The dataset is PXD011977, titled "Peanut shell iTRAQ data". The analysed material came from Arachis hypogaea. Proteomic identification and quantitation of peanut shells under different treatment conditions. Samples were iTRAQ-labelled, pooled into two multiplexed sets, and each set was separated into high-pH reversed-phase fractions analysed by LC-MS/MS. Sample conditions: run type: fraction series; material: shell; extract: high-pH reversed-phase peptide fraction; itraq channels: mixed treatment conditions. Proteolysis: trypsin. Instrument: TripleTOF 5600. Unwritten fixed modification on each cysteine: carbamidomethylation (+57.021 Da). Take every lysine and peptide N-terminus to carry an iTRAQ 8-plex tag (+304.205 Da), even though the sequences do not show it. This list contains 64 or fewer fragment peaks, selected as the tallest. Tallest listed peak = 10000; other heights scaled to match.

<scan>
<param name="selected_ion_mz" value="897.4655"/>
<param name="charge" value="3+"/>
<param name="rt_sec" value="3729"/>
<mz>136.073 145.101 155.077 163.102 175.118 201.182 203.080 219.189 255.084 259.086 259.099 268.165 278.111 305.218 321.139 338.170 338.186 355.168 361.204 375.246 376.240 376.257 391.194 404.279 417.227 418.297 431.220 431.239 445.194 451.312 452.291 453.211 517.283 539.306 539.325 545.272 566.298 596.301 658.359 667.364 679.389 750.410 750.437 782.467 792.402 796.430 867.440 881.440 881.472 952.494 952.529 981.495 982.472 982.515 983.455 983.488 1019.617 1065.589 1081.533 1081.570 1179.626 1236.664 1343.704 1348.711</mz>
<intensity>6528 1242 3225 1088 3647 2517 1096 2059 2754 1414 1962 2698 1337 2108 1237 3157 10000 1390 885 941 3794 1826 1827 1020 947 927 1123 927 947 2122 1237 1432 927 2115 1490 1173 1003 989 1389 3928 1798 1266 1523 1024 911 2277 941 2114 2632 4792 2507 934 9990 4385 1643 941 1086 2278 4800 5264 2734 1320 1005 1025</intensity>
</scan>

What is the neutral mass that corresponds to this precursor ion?
That works out to 2689.375 Da: (m/z − 1.00728) × 3.

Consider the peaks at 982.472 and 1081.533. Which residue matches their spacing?
Taking the difference yields 99.061, in agreement with valine (V), residue mass 99.068.

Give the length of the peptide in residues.
21 residues in total.

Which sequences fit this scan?
AYQEADVPGLYNLAMAIIDYR, very high

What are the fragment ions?
175.118	y1
268.165	int PGL
338.186	y2
376.257	b1
453.211	y3
539.306	b2
545.272	int PGLYN
566.298	y4
658.359	int PGLYNL
667.364	b3
679.389	y5
750.410	y6
796.430	b4
867.440	b5
881.440	y7
952.494	y8
982.472	b6
1065.589	y9
1081.533	b7
1179.626	y10
1348.711	b10

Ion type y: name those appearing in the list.
y1, y2, y3, y4, y5, y6, y7, y8, y9 and y10.

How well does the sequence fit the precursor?
Taking 897.4649 as the calculated m/z, the error equals +0.7 ppm.

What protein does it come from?
Clu domain-containing protein (Ahy_B08g091233, A0A444Y1U7), residues 552 to 572.

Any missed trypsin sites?
No missed sites.